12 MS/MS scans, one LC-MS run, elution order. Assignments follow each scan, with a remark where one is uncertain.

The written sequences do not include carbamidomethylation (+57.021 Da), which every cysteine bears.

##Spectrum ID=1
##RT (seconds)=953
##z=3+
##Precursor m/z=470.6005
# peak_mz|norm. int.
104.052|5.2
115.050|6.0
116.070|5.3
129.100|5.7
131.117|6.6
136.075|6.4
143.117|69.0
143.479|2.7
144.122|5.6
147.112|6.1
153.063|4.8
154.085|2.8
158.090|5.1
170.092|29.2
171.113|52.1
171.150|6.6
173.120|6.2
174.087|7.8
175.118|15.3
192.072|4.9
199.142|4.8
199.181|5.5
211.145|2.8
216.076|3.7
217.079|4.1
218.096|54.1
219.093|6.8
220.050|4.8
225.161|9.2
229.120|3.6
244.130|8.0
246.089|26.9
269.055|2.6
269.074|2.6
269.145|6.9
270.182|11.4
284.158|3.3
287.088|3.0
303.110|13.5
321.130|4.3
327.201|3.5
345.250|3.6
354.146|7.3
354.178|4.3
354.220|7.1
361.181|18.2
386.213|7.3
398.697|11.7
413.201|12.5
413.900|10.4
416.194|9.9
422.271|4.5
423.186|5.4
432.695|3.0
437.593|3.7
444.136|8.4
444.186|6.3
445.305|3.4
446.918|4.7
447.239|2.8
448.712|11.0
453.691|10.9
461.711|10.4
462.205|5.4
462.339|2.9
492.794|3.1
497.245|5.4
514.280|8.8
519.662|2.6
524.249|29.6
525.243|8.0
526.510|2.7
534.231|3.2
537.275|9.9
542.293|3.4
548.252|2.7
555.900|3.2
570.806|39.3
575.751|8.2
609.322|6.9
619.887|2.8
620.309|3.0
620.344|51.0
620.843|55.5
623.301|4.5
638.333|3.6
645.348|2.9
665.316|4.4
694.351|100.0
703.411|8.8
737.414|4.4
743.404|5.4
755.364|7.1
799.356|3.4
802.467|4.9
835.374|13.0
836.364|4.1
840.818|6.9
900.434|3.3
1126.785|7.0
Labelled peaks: 175.118 (y1+ +R), 703.411 (y7+), 802.467 (y8+ +V), 542.293 (y11++ +GSH), 570.806 (y12++ +G), 620.344 (y13++ +V), 413.900 (y13+++), 446.918 (y14+++ +V), 171.113 (b2+ +AV), 270.182 (b3+ +V), 327.201 (b4+ +G), 158.090 (y1-NH3+), 143.117 (a2+), 244.130 (int. TAA), 144.122 (a2+ 13C), 620.843 (y13++ 13C)
Best match: AVVGGSHVSTAAVVR, 90%
Apparently also in the isolation window: NMGLYGER, charge 2, m/z 470.22; its peaks: 246.089 (b2+), 303.110 (b3+), 361.181 (y3+), 416.194 (b4+), 524.249 (y4+), 694.351 (y6+)

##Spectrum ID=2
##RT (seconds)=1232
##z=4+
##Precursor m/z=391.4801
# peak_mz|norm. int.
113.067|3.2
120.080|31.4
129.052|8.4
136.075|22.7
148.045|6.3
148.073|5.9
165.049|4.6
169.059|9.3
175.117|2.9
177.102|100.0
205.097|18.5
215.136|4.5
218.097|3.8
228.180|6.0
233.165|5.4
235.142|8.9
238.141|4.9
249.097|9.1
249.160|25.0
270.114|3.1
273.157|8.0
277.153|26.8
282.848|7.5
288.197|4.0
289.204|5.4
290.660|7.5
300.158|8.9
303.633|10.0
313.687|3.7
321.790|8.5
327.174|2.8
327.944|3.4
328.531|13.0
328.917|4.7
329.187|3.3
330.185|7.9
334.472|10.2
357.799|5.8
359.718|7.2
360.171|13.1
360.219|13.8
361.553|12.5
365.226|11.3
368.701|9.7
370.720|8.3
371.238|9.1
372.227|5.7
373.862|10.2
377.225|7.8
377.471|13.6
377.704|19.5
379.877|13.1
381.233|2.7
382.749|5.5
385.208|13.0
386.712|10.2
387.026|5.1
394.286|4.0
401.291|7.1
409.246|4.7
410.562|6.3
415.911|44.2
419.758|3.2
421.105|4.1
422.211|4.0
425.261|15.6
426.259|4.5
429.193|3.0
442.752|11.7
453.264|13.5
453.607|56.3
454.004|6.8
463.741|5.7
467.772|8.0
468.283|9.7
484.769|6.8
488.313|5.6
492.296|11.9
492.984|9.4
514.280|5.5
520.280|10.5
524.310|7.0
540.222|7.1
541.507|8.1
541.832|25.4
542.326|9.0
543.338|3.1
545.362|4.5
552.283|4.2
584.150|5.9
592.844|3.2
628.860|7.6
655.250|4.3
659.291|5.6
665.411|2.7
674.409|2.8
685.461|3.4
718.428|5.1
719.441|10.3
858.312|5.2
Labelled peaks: 175.117 (y1+ +R), 288.197 (y2+ +I), 425.261 (y3+ +H), 718.428 (y6+ +PPV), 359.718 (y6++), 282.848 (y7+++ +K), 492.296 (y8++ +H), 328.531 (y8+++), 541.832 (y9++ +V), 361.553 (y9+++), 415.911 (y10+++ +Y), 453.607 (y11+++ +I), 205.097 (b2+ +GF), 520.280 (b9++), 177.102 (a2+), 365.226 (int. VHK), 120.080 (immonium F), 136.075 (immonium Y)
Best match: GFIYVHKPPVHIR, 99%

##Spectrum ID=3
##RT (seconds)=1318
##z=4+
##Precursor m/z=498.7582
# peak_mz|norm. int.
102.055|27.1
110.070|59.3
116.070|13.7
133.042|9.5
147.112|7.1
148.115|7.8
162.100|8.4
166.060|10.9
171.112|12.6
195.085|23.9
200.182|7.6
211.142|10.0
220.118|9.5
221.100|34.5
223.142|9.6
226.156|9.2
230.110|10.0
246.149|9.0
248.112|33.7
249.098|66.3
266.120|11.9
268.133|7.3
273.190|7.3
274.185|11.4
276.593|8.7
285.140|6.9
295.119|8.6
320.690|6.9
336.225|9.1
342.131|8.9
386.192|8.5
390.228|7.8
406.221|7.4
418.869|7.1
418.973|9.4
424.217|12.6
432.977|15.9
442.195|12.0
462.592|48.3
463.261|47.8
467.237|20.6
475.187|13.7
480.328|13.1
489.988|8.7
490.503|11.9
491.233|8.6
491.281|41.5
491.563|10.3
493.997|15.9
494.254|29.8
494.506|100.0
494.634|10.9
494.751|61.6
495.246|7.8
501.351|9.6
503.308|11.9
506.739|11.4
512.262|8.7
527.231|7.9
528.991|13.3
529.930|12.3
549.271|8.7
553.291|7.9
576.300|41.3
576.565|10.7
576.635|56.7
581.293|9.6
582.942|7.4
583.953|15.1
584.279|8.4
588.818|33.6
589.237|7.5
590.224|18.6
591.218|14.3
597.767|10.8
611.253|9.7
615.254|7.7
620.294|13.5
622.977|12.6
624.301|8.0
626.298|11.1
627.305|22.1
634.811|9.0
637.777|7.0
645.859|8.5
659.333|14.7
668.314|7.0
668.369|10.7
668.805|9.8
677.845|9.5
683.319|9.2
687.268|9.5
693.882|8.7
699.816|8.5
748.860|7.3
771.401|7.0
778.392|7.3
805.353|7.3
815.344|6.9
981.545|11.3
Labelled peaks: 147.112 (y1+ +K), 390.228 (y4+ +SGV), 503.308 (y5+ +L), 320.690 (y6++ +H), 771.401 (y7+ +M), 981.545 (y9+ +PI), 491.281 (y9++), 462.592 (y13+++), 576.300 (y16+++ +PED), 266.120 (b2+ +QH), 582.942 (b16+++), 248.112 (b2-H2O+), 249.098 (b2-NH3+), 475.187 (b4-NH3+), 589.237 (b5-H2O+), 590.224 (b5-NH3+), 295.119 (b5-H2O++), 687.268 (b6-NH3+), 668.314 (b12-NH3++), 494.254 (prec-H2O++++), 494.506 (prec-NH3++++), 102.055 (immonium E), 110.070 (immonium H), 576.635 (y16+++ 13C)
Best match: QHPEDPIGHPIMHLSGVK, 90%

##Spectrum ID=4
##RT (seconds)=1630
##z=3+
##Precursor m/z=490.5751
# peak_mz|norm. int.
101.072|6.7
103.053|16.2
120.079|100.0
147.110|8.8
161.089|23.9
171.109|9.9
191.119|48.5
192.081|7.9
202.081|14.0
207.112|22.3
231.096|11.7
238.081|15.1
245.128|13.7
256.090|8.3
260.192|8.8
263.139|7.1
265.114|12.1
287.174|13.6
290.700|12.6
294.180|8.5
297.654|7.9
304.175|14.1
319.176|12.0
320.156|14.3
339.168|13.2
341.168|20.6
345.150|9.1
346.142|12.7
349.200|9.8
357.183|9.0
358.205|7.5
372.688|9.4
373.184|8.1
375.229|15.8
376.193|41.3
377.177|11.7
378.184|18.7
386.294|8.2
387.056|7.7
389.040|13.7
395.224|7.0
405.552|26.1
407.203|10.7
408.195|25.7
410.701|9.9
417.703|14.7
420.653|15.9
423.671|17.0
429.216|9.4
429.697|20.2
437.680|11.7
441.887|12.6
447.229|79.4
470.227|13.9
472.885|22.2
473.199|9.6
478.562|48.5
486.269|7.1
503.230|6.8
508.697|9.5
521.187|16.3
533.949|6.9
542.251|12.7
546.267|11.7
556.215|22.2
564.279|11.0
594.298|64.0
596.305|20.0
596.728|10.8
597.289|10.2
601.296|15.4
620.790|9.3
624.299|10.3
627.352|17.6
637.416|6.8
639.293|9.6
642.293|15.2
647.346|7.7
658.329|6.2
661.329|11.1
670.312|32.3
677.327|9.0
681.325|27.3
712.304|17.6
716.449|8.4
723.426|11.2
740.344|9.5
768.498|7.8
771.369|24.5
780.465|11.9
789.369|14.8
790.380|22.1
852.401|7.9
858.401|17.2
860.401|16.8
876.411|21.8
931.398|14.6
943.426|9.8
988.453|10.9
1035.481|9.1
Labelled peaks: 376.193 (y3+ +NSR), 447.229 (y4+ +A), 594.298 (y5+ +F), 297.654 (y5++), 681.325 (y6+ +S), 341.168 (y6++), 245.128 (b2+ +FP), 373.184 (b3+ +Q), 486.269 (b4+ +L), 601.296 (b5+ +D), 789.369 (b7+ +ST), 876.411 (b8+ +S), 429.216 (y4-H2O+), 670.312 (b6-H2O+), 771.369 (b7-H2O+), 858.401 (b8-H2O+), 101.072 (immonium Q), 120.079 (immonium F)
Best match: FPQLDSTSFANSR, 90%

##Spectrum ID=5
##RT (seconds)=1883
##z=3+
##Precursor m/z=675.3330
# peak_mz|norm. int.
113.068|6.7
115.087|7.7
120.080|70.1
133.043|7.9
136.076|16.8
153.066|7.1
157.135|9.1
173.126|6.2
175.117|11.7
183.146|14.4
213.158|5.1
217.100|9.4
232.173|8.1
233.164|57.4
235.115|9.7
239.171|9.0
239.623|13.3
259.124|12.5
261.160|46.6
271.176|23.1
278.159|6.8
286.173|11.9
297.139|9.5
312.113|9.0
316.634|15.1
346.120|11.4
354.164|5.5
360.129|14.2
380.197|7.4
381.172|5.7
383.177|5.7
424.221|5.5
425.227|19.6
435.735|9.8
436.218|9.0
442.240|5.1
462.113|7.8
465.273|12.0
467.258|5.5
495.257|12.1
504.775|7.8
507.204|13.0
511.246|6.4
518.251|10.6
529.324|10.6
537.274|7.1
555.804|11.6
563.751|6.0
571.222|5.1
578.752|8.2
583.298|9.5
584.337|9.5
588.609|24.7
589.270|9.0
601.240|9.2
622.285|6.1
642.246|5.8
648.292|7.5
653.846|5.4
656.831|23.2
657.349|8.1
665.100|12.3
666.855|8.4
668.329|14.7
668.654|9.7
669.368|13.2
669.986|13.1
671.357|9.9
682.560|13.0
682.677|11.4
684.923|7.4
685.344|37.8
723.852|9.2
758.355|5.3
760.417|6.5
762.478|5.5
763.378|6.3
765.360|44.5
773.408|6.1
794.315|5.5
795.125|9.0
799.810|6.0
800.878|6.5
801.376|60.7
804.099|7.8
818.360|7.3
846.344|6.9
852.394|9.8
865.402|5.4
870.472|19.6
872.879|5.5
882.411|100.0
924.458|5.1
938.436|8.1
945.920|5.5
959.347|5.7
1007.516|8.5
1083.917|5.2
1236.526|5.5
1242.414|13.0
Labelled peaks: 175.117 (y1+ +R), 773.408 (y6+), 870.472 (y7+ +P), 435.735 (y7++), 1007.516 (y8+ +H), 583.298 (y10++ +AS), 656.831 (y11++ +F), 685.344 (y12++ +G), 765.360 (y13++ +C), 800.878 (y14++ +A), 882.411 (y15++ +Y), 588.609 (y15+++), 261.160 (b2+ +FL), 424.221 (b3+ +Y), 495.257 (b4+ +A), 271.176 (y2-NH3+), 233.164 (a2+), 120.080 (immonium F), 133.043 (immonium C(cam)), 136.076 (immonium Y)
Best match: FLYACGFASHPNEELLR, 90%

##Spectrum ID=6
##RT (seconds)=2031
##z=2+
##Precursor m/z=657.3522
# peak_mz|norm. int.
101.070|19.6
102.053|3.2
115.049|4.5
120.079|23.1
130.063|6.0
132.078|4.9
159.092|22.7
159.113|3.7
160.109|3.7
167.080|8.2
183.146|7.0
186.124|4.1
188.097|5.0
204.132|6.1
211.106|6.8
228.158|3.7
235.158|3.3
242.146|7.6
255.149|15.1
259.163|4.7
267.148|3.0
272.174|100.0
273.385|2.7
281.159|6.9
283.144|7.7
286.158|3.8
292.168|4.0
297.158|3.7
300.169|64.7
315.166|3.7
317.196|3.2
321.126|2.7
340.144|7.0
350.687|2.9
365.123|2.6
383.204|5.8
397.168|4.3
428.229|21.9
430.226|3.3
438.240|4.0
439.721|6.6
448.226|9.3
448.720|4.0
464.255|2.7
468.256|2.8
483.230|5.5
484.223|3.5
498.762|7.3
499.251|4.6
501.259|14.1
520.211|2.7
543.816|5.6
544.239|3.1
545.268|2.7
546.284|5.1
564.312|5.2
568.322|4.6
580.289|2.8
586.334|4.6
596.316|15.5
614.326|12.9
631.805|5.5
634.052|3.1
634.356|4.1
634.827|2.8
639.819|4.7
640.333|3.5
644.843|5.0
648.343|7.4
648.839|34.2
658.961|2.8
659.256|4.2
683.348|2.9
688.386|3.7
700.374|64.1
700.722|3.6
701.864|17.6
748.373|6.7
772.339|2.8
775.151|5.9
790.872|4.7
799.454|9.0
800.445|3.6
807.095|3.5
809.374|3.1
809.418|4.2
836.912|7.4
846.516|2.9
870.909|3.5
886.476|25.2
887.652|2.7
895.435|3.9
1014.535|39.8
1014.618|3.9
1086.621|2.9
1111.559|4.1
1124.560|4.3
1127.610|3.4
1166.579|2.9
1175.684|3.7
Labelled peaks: 700.374 (y5+), 350.687 (y5++), 799.454 (y6+ +V), 886.476 (y7+ +S), 1014.535 (y8+ +Q), 1127.610 (y9+ +I), 564.312 (y9++), 300.169 (b2+ +WI), 428.229 (b3+ +Q), 614.326 (b5+ +SV), 683.348 (y5-NH3+), 498.762 (y8-H2O++), 499.251 (y8-NH3++), 596.316 (b5-H2O+), 272.174 (a2+), 586.334 (a5+), 648.343 (prec-H2O++), 648.839 (prec-NH3++), 315.166 (int. QSV), 101.070 (immonium Q), 159.092 (immonium W)
Best match: WIQSVPIWER, 99%

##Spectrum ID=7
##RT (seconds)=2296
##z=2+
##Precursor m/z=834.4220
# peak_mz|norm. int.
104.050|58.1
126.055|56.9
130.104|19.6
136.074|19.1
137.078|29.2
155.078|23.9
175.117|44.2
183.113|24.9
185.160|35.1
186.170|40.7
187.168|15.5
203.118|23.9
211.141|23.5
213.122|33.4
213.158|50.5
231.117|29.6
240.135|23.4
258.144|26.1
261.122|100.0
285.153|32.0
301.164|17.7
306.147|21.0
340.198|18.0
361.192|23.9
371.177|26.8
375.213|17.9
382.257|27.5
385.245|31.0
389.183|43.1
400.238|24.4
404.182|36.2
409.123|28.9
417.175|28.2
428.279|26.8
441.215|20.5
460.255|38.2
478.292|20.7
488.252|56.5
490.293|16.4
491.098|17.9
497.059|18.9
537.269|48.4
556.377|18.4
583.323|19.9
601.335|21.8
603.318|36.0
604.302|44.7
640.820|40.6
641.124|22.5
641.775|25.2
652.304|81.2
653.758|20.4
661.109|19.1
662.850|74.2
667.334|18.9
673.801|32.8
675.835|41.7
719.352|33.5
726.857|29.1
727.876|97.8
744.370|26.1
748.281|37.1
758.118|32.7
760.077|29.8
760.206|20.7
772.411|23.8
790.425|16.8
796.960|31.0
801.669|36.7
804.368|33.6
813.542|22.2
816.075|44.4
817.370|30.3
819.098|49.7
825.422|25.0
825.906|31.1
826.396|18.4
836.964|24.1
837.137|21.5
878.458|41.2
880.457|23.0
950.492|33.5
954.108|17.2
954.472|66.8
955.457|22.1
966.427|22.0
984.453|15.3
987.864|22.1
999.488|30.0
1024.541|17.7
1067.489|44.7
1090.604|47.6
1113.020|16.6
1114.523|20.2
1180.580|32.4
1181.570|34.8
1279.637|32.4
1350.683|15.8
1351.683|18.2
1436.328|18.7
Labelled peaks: 175.117 (y1+ +R), 537.269 (y4+ +QSF), 652.304 (y5+ +D), 1067.489 (y9+), 1180.580 (y10+ +L), 1279.637 (y11+ +V), 1350.683 (y12+ +A), 675.835 (y12++), 719.352 (y13++ +S), 231.117 (b2+ +MV), 389.183 (b4+ +SA), 488.252 (b5+ +V), 601.335 (b6+ +L), 772.411 (b8+ +NG), 667.334 (y12-NH3++), 371.177 (b4-H2O+), 583.323 (b6-H2O+), 999.488 (b10-NH3+), 1114.523 (b11-NH3+), 203.118 (a2+), 361.192 (a4+), 460.255 (a5+), 825.422 (prec-H2O++), 825.906 (prec-NH3++), 240.135 (int. VSA-H2O), 258.144 (int. VSA), 285.153 (int. LNG), 417.175 (int. GMLD), 104.050 (immonium M), 1351.683 (y12+ 13C)
Best match: MVSAVLNGMLDQSFR, 90%

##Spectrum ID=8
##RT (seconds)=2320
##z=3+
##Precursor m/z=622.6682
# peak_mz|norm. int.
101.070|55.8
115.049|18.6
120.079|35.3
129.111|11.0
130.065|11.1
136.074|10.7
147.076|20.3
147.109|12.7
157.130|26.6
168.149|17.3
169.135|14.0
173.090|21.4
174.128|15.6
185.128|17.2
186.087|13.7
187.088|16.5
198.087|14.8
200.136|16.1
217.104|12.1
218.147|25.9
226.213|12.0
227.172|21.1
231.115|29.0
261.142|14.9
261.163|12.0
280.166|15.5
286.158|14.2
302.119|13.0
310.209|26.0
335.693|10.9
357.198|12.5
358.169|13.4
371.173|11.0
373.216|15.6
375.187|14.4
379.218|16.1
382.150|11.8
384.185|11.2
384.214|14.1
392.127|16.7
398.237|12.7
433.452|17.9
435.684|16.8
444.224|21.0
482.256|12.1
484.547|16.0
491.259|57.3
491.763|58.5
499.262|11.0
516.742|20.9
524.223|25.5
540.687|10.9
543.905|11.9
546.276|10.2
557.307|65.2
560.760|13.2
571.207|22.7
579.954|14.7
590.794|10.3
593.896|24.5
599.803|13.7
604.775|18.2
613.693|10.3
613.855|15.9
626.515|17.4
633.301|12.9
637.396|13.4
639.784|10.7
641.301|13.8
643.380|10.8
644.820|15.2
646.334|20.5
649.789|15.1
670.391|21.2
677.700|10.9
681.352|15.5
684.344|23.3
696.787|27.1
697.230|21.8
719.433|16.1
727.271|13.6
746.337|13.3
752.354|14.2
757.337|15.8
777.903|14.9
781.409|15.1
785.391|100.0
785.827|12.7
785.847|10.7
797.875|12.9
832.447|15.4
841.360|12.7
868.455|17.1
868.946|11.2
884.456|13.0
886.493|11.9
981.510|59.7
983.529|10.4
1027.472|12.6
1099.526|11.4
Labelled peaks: 261.142 (y4++), 684.344 (y5+ +Y), 785.391 (y6+ +T), 884.456 (y7+ +V), 981.510 (y8+ +P), 491.259 (y8++), 185.128 (b2+ +AL), 444.224 (b4+ +QM), 557.307 (b5+ +L), 670.391 (b6+ +L), 482.256 (y8-H2O++), 546.276 (y9-H2O++), 646.334 (y11-H2O++), 868.455 (b8-NH3+), 157.130 (a2+), 101.070 (immonium Q), 120.079 (immonium F), 129.111 (immonium R), 136.074 (immonium Y), 491.763 (y8++ 13C)
Best match: ALQMLLSQPVTYQAFR, 99%

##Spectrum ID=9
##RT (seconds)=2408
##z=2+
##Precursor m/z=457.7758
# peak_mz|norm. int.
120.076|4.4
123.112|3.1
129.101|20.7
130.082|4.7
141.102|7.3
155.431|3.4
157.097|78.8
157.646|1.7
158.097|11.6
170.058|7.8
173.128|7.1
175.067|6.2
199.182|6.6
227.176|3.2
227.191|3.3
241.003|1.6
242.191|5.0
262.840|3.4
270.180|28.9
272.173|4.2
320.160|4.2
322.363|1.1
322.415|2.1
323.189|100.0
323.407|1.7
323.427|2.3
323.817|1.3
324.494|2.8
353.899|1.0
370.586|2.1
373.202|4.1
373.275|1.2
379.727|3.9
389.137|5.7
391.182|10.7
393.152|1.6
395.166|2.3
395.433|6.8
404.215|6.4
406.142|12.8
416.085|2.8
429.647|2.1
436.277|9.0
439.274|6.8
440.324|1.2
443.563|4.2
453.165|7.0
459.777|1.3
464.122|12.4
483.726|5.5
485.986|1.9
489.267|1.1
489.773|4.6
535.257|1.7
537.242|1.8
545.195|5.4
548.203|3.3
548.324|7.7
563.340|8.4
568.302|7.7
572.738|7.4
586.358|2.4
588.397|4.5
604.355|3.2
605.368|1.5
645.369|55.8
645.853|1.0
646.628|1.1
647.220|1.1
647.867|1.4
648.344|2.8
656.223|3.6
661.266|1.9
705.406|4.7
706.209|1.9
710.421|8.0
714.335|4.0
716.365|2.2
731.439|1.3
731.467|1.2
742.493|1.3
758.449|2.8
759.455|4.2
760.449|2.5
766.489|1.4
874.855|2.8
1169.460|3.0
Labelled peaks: 548.324 (y4+), 645.369 (y5+ +P), 323.189 (y5++), 758.449 (y6+ +L), 379.727 (y6++), 157.097 (b2+ +GV), 270.180 (b3+ +L), 129.101 (a2+), 242.191 (a3+)
Best match: GVLPCKLK, 60%

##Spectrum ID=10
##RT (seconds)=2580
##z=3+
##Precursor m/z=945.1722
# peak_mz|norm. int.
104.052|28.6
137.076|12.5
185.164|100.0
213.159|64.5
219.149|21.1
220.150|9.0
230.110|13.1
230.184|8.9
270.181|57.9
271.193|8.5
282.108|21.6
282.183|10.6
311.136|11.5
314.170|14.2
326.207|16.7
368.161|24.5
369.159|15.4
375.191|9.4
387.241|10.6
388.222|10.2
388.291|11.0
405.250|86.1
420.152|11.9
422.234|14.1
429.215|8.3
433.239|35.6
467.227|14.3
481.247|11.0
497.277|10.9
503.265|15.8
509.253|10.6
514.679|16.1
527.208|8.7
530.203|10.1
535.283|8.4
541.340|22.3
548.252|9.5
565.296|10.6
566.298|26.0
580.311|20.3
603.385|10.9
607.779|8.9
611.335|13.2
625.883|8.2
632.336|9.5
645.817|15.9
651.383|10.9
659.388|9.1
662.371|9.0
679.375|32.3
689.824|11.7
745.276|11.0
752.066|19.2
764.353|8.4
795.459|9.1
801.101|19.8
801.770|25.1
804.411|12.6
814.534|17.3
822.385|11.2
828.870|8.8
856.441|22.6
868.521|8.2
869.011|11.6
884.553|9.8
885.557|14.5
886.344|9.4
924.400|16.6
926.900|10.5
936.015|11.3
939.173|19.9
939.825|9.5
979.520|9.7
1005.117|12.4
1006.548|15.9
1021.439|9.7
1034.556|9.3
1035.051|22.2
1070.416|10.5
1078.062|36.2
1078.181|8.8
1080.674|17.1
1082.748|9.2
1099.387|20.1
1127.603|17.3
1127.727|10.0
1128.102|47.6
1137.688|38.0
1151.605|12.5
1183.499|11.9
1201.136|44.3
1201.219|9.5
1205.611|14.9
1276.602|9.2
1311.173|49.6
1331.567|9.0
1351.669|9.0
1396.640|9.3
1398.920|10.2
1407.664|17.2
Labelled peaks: 388.291 (y3+ +LKK), 603.385 (y6+ +SGA), 884.553 (y9+ +PAI), 1080.674 (y11+ +PV), 1137.688 (y12+ +G), 868.521 (y18++), 1034.556 (y21++ +GCD), 1078.062 (y22++ +S), 1127.603 (y23++ +V), 1201.136 (y24++ +F), 1311.173 (y26++ +GY), 213.159 (b2+ +IV), 270.181 (b3+ +G), 433.239 (b4+ +Y), 580.311 (b5+ +F), 679.375 (b6+ +V), 185.164 (a2+), 405.250 (a4+), 651.383 (a6+), 939.173 (prec-H2O+++), 282.183 (int. PAI), 368.161 (int. GYF), 429.215 (int. PSIM), 467.227 (int. VGYF), 104.052 (immonium M), 1035.051 (y21++ 13C)
Best match: IVGYFVSGCDPSIMGIGPVPAISGALKK, 90%

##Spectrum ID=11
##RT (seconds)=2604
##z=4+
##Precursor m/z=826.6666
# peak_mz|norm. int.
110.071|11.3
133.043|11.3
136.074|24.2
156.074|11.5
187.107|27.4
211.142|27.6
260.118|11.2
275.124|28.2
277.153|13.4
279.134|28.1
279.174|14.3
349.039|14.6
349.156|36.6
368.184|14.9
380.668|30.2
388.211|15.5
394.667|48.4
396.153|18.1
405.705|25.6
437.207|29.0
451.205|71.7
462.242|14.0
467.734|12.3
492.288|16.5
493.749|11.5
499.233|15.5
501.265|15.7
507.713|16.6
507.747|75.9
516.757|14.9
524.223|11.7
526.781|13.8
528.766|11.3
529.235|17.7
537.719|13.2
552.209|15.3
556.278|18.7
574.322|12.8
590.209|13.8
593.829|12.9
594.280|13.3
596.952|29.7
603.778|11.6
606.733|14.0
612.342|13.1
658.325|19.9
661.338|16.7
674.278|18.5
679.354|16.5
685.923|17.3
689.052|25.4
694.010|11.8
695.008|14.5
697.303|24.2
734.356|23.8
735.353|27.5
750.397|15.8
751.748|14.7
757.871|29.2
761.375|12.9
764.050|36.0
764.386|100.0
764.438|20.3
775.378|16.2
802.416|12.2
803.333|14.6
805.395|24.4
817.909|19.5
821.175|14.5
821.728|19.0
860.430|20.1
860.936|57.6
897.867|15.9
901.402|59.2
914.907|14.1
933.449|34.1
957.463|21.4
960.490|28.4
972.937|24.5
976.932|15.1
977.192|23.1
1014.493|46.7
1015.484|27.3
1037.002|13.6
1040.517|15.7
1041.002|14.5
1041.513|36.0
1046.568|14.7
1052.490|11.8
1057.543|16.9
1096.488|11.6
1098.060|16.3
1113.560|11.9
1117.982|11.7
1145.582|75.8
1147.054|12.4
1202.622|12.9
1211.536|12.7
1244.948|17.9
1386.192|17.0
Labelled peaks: 658.325 (y6+), 957.463 (y9+ +EGI), 528.766 (y10++ +V), 679.354 (y13++ +VTT), 750.397 (y15++ +AA), 860.430 (y17++ +YG), 960.490 (y19++ +SL), 1040.517 (y20++ +C), 694.010 (y20+++), 1145.582 (y22++ +PI), 764.050 (y22+++), 275.124 (b2+ +HH), 279.134 (b5++ +PAN), 394.667 (b7++ +AC), 901.402 (b8+ +L), 451.205 (b8++), 1014.493 (b9+ +I), 507.747 (b9++), 556.278 (b10++ +P), 499.233 (b9-NH3++), 734.356 (int. PICSLY), 110.071 (immonium H), 133.043 (immonium C(cam)), 136.074 (immonium Y)
Best match: HHPANACLIPICSLYGAAVTTVEGIGSTHTR, 90%

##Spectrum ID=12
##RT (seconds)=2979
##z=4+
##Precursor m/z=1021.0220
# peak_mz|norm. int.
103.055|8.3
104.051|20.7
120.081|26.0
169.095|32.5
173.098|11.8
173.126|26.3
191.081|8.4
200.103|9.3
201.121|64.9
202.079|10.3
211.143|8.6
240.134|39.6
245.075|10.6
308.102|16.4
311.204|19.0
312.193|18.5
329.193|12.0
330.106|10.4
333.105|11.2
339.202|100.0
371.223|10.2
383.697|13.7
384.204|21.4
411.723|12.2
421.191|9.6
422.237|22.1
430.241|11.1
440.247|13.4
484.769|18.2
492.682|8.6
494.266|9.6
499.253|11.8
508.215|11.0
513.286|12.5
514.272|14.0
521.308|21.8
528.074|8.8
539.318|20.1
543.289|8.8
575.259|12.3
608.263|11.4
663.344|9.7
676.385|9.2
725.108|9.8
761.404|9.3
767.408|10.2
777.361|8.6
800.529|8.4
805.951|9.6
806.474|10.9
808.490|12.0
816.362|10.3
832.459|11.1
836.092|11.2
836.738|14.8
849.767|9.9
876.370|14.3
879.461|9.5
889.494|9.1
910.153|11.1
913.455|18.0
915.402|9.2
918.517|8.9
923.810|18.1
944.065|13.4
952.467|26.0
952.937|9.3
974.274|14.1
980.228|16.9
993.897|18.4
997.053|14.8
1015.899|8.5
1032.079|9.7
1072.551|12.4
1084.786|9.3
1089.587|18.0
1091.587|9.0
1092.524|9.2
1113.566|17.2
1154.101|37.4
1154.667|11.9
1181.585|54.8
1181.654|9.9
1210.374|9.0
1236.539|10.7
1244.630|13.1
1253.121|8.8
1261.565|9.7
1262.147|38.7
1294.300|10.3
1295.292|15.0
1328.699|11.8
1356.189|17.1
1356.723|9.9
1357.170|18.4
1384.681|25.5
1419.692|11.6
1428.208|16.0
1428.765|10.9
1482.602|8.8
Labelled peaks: 430.241 (y3+ +PWK), 513.286 (y8++), 832.459 (y14++), 889.494 (y15++ +N), 1032.079 (y18++ +ATL), 1089.587 (y19++ +D), 1154.101 (y20++ +E), 1262.147 (y22++ +SE), 1356.189 (y24++ +GM), 1384.681 (y25++ +G), 1428.208 (y26++ +S), 952.467 (y26+++), 1092.524 (y29+++ +CFL), 1181.585 (y32+++ +PGI), 1294.300 (y36+++), 201.121 (b2+ +TV), 440.247 (b5+ +PAA), 539.318 (b6+ +V), 806.474 (b9+ +PGI), 1113.566 (b11+ +CF), 767.408 (y13-NH3++), 1253.121 (y22-H2O++), 1419.692 (y26-NH3++), 422.237 (b5-H2O+), 521.308 (b6-H2O+), 173.126 (a2+), 202.079 (int. SGG), 240.134 (int. PAA), 339.202 (int. VPAA), 421.191 (int. ICF), 575.259 (int. PGICF), 104.051 (immonium M), 120.081 (immonium F)
Best match: TVPAAVPGICFLSGGMSEEDATLNLNAINLCPLPKPWK, 90%

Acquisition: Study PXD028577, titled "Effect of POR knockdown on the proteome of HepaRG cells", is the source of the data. Source organism: Homo sapiens. Proteomic effects of CRISPR/Cas9-mediated POR knockdown in the human hepatic cell line HepaRG were studied. Two independent POR knockdown lines were compared with a vector control line using label-free LC-MS/MS, with three biological replicates each. The sample: strain: HepaRG; material: differentiated HepaRG cells; genotype: vector control. Protease used: trypsin. Spectra from 6550 iFunnel Q-TOF LC/MS.